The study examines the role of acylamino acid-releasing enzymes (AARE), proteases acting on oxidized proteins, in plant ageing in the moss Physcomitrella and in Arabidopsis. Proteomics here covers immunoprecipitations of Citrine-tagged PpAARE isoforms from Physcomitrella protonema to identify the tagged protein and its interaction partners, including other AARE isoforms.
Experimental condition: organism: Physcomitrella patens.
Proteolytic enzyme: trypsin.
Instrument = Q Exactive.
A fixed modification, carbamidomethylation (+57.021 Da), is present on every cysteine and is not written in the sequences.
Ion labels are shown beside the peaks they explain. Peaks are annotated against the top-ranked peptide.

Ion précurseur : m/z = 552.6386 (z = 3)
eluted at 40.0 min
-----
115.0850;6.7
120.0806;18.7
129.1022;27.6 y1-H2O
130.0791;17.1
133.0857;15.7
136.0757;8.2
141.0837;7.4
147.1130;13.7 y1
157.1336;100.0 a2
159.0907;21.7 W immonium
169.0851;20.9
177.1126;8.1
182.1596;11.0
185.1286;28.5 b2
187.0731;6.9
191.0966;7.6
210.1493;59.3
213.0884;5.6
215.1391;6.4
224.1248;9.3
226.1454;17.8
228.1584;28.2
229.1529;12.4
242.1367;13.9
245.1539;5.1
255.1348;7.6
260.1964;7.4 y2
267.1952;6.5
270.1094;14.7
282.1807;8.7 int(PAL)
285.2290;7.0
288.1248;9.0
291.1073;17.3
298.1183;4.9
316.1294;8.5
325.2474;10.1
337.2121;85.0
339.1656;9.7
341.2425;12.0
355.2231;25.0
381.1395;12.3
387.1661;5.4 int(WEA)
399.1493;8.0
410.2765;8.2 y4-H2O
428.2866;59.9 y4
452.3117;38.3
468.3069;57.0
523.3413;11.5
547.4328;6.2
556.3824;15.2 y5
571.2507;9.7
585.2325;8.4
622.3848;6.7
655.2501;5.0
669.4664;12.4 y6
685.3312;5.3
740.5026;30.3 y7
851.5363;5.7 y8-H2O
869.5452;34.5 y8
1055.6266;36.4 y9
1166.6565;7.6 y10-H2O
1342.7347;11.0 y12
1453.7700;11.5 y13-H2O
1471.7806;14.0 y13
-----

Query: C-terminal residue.
Lysine, i.e. K.

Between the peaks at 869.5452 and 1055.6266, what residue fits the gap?
Gap 186.0814: tryptophan (W), residue mass 186.0793.

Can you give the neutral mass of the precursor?
1654.894 Da. Working: subtract the proton mass 1.00728 from the m/z, then multiply by 3.

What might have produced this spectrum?
  AIEGTEWEALKPALK [0.99]

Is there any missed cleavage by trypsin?
There are none.